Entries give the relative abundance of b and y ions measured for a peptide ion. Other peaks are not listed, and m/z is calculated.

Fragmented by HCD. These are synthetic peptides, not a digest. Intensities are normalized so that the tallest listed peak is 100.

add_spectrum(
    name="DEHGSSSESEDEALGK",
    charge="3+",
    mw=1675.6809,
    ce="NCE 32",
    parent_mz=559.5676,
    moz=[147.113, 204.134, 245.077, 317.218, 382.136, 388.255, 415.152, 424.703, 439.157, 458.668, 517.298, 526.189, 580.702, 613.221, 632.325, 700.253, 761.368, 829.296, 848.400, 916.328, 977.442, 1160.397, 1360.477],
    i=[12, 64, 17, 35, 21, 35, 3, 4, 12, 4, 26, 22, 2, 24, 100, 29, 44, 42, 80, 14, 4, 3, 3],
    annotation=["y1", "y2", "b2", "y3", "b3", "y4", "b8++", "y8++", "b4", "b9++", "y5", "b5", "b11++", "b6", "y6", "b7", "y7", "b8", "y8", "b9", "y9", "b11", "b13"]
)

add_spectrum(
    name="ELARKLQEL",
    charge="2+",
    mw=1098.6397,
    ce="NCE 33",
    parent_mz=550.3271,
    moz=[132.102, 243.134, 261.145, 356.229, 389.203, 420.259, 429.264, 470.272, 484.780, 485.806, 598.367, 630.382, 711.451, 786.483, 839.510, 857.520, 968.552, 970.604],
    i=[29, 100, 7, 7, 7, 20, 21, 16, 51, 26, 36, 9, 45, 11, 70, 64, 10, 5],
    annotation=["y1", "b2", "y2", "b6++", "y3", "b7++", "y7++", "b4", "b8++", "y8++", "b5", "y5", "b6", "y6", "b7", "y7", "b8", "y8"]
)

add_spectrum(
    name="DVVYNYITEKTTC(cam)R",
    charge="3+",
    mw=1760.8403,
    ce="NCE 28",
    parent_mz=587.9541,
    moz=[175.119, 215.103, 314.171, 333.174, 335.150, 397.695, 436.197, 448.219, 477.234, 504.761, 537.245, 586.292, 591.277, 643.314, 665.340, 724.846, 774.380, 794.372, 794.383, 895.430, 1008.514, 1171.578, 1285.620],
    i=[1, 51, 10, 1, 1, 1, 3, 4, 1, 6, 8, 13, 1, 38, 6, 99, 100, 5, 5, 19, 8, 3, 2],
    annotation=["y1", "b2", "b3", "y5++", "y2", "y6++", "y3", "y7++", "b4", "y8++", "y4", "y9++", "b5", "y10++", "y5", "y11++", "y12++", "b13++", "y6", "y7", "y8", "y9", "y10"]
)

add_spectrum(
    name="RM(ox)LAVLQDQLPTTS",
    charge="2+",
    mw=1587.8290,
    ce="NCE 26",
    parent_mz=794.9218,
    moz=[106.050, 207.098, 304.144, 308.145, 405.198, 414.742, 417.228, 472.255, 488.265, 518.282, 536.284, 587.333, 592.826, 641.353, 646.341, 691.877, 700.417, 742.401, 761.368, 828.476, 889.426, 943.503, 1002.510, 1071.562, 1101.579, 1184.646, 1382.746],
    i=[1, 7, 1, 2, 100, 3, 1, 3, 3, 8, 11, 14, 15, 2, 1, 2, 9, 1, 1, 7, 1, 4, 2, 11, 1, 71, 1],
    annotation=["y1", "y2", "b2", "y3", "y4", "b7++", "b3", "b8++", "b4", "y5", "b9++", "b5", "b10++", "b11++", "y6", "b12++", "b6", "b13++", "y7", "b7", "y8", "b8", "y9", "b9", "y10", "b10", "b12"]
)

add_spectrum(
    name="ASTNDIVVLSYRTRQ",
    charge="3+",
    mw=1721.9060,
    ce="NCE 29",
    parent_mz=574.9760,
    moz=[147.076, 159.076, 260.124, 303.178, 362.198, 374.167, 404.225, 405.714, 462.257, 489.194, 511.791, 560.326, 561.325, 602.278, 617.867, 675.380, 710.875, 723.390, 732.402, 782.926, 788.926, 800.415, 810.422, 826.442, 923.506, 1022.574],
    i=[2, 12, 1, 1, 1, 1, 1, 4, 7, 3, 30, 1, 100, 1, 55, 57, 1, 1, 67, 55, 2, 1, 1, 16, 1, 1],
    annotation=["y1", "b2", "b3", "y2", "y5++", "b4", "y3", "y6++", "y7++", "b5", "y8++", "y4", "y9++", "b6", "y10++", "y11++", "b13++", "y5", "y12++", "y13++", "b14++", "b8", "y6", "y14++", "y7", "y8"]
)

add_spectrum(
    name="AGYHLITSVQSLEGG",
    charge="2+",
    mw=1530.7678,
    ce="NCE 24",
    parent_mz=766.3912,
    moz=[133.061, 262.103, 375.187, 429.188, 462.219, 535.785, 542.272, 579.301, 590.278, 635.843, 655.356, 689.346, 700.364, 728.875, 756.404, 843.436, 942.504, 1070.563, 1157.595, 1270.679],
    i=[11, 44, 15, 10, 26, 60, 32, 100, 27, 25, 54, 9, 58, 22, 33, 21, 44, 97, 50, 28],
    annotation=["y2", "y3", "y4", "b4", "y5", "b10++", "b5", "b11++", "y6", "b12++", "b6", "y7", "b13++", "b14++", "b7", "b8", "b9", "b10", "b11", "b12"]
)

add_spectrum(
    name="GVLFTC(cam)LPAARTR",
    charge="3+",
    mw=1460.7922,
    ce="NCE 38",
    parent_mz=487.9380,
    moz=[157.097, 175.119, 270.181, 276.167, 336.201, 392.743, 432.268, 472.758, 503.305, 523.282, 574.342, 596.816, 644.348, 653.358, 671.395, 784.479, 944.509, 1045.557],
    i=[23, 16, 11, 6, 43, 18, 1, 30, 1, 100, 6, 95, 5, 53, 62, 7, 6, 4],
    annotation=["b2", "y1", "b3", "y2", "y6++", "y7++", "y3", "y8++", "y4", "y9++", "y5", "y10++", "b12++", "y11++", "y6", "y7", "y8", "y9"]
)